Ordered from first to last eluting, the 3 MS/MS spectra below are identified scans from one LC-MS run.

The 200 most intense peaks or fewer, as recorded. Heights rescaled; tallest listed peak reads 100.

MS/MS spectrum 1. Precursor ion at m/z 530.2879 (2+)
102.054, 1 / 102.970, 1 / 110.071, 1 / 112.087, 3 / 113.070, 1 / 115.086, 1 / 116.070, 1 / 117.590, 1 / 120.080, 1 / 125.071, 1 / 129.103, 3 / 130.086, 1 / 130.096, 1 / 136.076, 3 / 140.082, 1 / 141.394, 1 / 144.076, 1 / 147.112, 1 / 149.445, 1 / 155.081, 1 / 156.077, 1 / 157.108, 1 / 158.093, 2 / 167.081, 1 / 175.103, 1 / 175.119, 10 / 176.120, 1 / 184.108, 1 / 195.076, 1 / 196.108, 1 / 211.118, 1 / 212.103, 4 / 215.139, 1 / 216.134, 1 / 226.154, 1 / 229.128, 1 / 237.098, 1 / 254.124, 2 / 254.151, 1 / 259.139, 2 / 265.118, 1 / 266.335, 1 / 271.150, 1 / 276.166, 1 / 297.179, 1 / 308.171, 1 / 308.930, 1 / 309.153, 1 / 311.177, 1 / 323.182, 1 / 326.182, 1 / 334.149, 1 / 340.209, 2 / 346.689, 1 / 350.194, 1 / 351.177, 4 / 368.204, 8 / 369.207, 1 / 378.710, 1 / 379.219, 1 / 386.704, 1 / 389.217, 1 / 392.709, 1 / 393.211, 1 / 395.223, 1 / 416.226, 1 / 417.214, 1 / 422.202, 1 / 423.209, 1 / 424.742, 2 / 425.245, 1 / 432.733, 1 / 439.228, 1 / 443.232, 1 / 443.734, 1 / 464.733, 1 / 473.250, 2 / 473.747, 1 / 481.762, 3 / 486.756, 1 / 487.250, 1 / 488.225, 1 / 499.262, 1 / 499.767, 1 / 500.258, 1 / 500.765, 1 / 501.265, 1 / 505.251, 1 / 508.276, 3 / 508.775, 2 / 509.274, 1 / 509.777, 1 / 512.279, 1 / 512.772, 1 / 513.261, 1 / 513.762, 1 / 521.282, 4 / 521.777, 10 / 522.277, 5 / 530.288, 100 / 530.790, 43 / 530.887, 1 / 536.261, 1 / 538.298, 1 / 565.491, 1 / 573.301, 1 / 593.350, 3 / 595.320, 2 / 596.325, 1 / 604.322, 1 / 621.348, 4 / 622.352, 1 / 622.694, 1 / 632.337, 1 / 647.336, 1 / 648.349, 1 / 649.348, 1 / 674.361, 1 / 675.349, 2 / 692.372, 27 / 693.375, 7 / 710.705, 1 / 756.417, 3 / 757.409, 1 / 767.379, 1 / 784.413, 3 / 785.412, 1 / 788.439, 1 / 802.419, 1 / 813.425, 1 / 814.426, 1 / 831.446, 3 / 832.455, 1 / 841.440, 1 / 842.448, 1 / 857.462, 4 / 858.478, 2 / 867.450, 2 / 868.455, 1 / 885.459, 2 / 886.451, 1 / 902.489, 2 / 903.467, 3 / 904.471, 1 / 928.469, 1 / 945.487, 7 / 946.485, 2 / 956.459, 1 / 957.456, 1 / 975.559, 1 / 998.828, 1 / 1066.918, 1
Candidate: PNRPGVYTR (confidence 99%)
Peaks accounted for: imm. R-17 112.087 | imm. Y 136.076 | PG internal 155.081 | y1-18 157.108 | y1-17 158.093 | y1 175.119 | y1 M+1 176.120 | a2 184.108 | b2-17 195.076 | b2 212.103 | PGV internal 254.151 | y2-17 259.139 | YT internal 265.118 | NR internal 271.150 | y2 276.166 | b6^2+ 311.177 | a3 340.209 | y6^2+ 346.689 | b3-18 350.194 | b3-17 351.177 | b3 368.204 | b3 M+1 369.207 | b7^2+ 392.709 | b7^2+ M+1 393.211 | y7-17^2+ 416.226 | PGVY internal 417.214 | y3-17 422.202 | y3-17 M+1 423.209 | y7^2+ 424.742 | y7^2+ M+1 425.245 | y3 439.228 | b8^2+ 443.232 | b8^2+ M+1 443.734 | y8-17^2+ 473.250 | y8^2+ 481.762 | b5-17 505.251 | prec-18^2+ 521.282 | prec-17^2+ 521.777 | prec-17^2+ M+1 522.277 | prec^2+ 530.288 | prec^2+ M+1 530.790 | y4 538.298 | a6 593.350 | y5 595.320 | y5 M+1 596.325 | b6-17 604.322 | b6 621.348 | b6 M+1 622.352 | y6-18 674.361 | y6-17 675.349 | y6 692.372 | y6 M+1 693.375 | a7 756.417 | b7-17 767.379 | b7 784.413 | b7 M+1 785.412 | y7-17 831.446 | y7-17 M+1 832.455 | a8 857.462 | b8-18 867.450 | b8-18 M+1 868.455 | b8 885.459 | y8-17 945.487 | y8-17 M+1 946.485

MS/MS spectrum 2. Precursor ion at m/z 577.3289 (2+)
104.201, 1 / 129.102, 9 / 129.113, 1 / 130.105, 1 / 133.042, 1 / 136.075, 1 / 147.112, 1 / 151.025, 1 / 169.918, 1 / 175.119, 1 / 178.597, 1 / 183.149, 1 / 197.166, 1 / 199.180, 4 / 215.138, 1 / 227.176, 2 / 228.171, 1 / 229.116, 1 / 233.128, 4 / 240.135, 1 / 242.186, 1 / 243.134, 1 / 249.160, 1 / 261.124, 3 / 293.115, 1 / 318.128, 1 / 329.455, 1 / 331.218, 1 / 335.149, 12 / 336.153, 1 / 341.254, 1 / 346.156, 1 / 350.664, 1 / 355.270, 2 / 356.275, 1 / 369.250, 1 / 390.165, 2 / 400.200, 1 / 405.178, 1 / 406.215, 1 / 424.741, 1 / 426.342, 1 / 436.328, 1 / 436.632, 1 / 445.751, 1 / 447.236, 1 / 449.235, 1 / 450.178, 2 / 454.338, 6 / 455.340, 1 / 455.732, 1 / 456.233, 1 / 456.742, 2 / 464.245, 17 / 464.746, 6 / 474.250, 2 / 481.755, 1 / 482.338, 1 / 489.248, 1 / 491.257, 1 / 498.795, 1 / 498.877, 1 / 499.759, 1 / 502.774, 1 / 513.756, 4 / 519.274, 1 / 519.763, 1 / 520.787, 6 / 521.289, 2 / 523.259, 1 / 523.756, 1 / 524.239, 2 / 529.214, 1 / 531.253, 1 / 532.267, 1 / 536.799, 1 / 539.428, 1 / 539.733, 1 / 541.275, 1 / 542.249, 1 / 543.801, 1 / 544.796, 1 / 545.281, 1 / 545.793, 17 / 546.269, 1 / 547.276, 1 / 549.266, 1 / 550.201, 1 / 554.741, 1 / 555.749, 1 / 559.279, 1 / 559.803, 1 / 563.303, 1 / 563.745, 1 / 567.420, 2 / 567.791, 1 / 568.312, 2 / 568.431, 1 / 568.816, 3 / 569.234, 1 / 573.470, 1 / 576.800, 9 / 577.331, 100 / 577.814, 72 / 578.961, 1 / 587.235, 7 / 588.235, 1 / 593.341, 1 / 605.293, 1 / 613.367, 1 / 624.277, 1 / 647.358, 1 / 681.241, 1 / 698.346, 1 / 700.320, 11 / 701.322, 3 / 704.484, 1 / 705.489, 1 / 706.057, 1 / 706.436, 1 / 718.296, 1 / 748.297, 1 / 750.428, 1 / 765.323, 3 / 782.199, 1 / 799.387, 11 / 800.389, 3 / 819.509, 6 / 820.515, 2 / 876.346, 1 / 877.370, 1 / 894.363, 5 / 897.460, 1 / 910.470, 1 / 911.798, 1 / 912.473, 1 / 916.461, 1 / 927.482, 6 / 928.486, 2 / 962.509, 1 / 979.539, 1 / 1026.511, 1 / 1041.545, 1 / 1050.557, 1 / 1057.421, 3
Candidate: ILKVIHDC[+57.0215]R (confidence 99%)
Peaks accounted for: imm. R 129.113 | imm. C(cam) 133.042 | y1 175.119 | a2 199.180 | b2 227.176 | KV internal 228.171 | LK internal 242.186 | y2 335.149 | y2 M+1 336.153 | LKV internal 341.254 | y5^2+ 350.664 | b3 355.270 | b3 M+1 356.275 | y6^2+ 400.200 | a4 426.342 | b4-18 436.328 | y3 450.178 | b4 454.338 | b4 M+1 455.340 | y7-17^2+ 455.732 | y7-17^2+ M+1 456.233 | y7^2+ 464.245 | y7^2+ M+1 464.746 | b8-17^2+ 481.755 | y8^2+ 520.787 | y8^2+ M+1 521.289 | a5 539.428 | b5 567.420 | prec-17^2+ 568.816 | prec^2+ 577.331 | y4 587.235 | y4 M+1 588.235 | y5 700.320 | y5 M+1 701.322 | b6 704.484 | b6 M+1 705.489 | y6 799.387 | y6 M+1 800.389 | b7 819.509 | b7 M+1 820.515 | y7 927.482 | y7 M+1 928.486 | b8-17 962.509 | b8 979.539

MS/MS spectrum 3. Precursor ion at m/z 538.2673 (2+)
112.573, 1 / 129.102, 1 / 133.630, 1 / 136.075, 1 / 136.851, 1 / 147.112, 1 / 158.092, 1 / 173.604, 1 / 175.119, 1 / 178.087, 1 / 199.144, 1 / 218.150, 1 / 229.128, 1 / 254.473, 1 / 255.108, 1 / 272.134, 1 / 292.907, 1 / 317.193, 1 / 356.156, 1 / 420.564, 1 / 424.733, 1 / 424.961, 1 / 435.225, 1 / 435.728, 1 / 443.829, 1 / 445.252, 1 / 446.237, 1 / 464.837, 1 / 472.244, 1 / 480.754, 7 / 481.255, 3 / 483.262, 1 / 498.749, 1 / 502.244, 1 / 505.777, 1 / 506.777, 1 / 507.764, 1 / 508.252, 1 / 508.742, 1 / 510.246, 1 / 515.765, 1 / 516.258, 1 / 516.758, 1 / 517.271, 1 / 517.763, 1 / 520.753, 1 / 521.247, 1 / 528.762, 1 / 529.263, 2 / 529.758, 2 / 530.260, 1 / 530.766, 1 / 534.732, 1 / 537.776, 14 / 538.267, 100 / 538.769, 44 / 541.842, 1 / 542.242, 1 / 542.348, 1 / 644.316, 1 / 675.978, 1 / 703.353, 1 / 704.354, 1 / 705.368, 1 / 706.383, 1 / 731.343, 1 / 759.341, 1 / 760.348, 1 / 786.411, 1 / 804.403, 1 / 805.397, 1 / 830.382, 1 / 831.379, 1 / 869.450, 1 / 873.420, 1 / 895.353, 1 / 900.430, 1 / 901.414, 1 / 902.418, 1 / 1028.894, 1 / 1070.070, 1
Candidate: DRTWAEAAR (confidence 99%)
Peaks accounted for: y1-17 158.092 | y1 175.119 | y2-17 229.128 | b2-17 255.108 | b2 272.134 | y3 317.193 | b3-17 356.156 | y4 446.237 | y8-17^2+ 472.244 | y8^2+ 480.754 | y8^2+ M+1 481.255 | y5 517.271 | prec-18^2+ 529.263 | prec-17^2+ 529.758 | prec-17^2+ M+1 530.260 | prec-17^2+ M+2 530.766 | prec^2+ 538.267 | prec^2+ M+1 538.769 | b4-17 542.242 | y6 703.353 | y6 M+1 704.354 | a6 731.343 | b6 759.341 | b6 M+1 760.348 | y7 804.403 | b7 830.382 | b7 M+1 831.379 | a8 873.420 | b8 901.414 | b8 M+1 902.418

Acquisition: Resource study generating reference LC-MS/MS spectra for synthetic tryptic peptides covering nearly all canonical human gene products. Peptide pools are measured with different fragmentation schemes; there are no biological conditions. Fragmentation mode: HCD. Origin: chemical peptide synthesis.